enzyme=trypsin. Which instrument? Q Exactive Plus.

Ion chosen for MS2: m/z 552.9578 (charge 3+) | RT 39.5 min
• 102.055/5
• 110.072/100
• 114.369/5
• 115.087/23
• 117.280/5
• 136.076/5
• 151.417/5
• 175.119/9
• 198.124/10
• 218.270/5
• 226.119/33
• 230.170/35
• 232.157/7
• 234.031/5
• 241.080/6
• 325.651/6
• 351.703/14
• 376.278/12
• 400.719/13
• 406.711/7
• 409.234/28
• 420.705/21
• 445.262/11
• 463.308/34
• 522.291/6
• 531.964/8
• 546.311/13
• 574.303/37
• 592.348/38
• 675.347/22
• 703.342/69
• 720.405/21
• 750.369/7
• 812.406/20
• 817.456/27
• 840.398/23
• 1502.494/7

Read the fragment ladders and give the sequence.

The 3+ precursor at m/z 552.9578 corresponds to a neutral mass of 1655.852 Da.

y ladder from the C-terminus, baseline water + proton = 19.018:
y1 376.278: +357.260 = K(+229.16)
y2 463.308: +87.030 = S
y3 592.348: +129.040 = E
y4 720.405: +128.057 = Q
y5 817.456: +97.051 = P
What remains between the final y ion and the whole peptide (MH+)? 839.40 = an unassigned stretch

b-ion ladder, read starting at the N-terminus, from a single proton (1.007):
b2 445.262: +444.255 = perhaps N + T, or Q + S, after taking off the terminal +229.16 (order unknown)
b3 574.303: +129.041 = E
b4 703.342: +129.039 = E
b5 840.398: +137.056 = H

That gives <gap 444.255>EEHPQESK[+229.1629]; these steps do not settle the rest.

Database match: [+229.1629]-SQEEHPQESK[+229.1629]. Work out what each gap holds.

- [+229.1629]-SQ: calculated 444.254, observed 444.255
Whole peptide: calculated 1655.852 Da, measured 1655.852.

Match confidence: 0.99
Fragment matches: 102.055: imm. E; 110.072: imm. H; 198.124: internal PQ-CO; 226.119: internal PQ; 230.170: cleaved tag; 232.157: y2^2; 351.703: y4-H2O^2; 376.278: y1; 400.719: y5-NH3^2; 409.234: y5^2; 420.705: b5^2; 445.262: b2; 463.308: y2; 546.311: a3; 574.303: b3; 592.348: y3; 675.347: a4; 703.342: b4; 720.405: y4; 812.406: a5; 817.456: y5; 840.398: b5